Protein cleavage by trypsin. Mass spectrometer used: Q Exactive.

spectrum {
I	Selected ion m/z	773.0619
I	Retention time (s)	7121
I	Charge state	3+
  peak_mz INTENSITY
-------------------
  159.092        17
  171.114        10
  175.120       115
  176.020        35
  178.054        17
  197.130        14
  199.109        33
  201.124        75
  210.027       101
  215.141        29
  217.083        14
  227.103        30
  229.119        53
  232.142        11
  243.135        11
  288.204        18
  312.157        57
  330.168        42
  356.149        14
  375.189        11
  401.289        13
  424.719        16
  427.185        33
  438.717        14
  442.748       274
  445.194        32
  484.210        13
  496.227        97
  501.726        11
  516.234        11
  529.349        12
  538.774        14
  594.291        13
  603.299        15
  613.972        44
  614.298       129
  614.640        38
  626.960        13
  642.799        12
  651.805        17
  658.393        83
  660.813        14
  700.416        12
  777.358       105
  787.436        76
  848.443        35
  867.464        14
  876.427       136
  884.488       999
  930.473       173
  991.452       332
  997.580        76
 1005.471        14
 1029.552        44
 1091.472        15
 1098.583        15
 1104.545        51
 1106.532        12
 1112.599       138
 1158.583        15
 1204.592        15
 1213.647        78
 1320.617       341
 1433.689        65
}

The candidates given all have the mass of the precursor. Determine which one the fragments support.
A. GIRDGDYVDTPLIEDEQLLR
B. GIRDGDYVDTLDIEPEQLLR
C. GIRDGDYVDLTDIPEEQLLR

Option: C; peptide: GIRDGDYVDLTDIPEEQLLR.

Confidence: 0.99
Annotated peaks: y1 = 175.120 | y2 = 288.204 | y3 = 401.289 | y4 = 529.349 | y5 = 658.393 | y6 = 787.436 | y7 = 884.488 | y7 2+ = 442.748 | y8 = 997.580 | y9 = 1112.599 | y10 = 1213.647 | b2 = 171.114 | b6 = 614.298 | b7 = 777.358 | b8 = 876.427 | b8 2+ = 438.717 | b9 = 991.452 | b9 2+ = 496.227 | b10 = 1104.545 | b11 2+ = 603.299 | b12 = 1320.617 | b12 2+ = 660.813 | b13 = 1433.689 | y7-NH3 = 867.464 | b11-H2O 2+ = 594.291 | b12-H2O 2+ = 651.805 | internal LT-H2O = 197.130 | internal PE-CO = 199.109 | internal DL-CO = 201.124 | internal LT = 215.141 | internal TD = 217.083 | internal PE = 227.103 | internal DL = 229.119 | internal DLT-H2O = 312.157 | internal DLT = 330.168 | internal PEE = 356.149 | internal DLTD = 445.194 | internal PEEQ = 484.210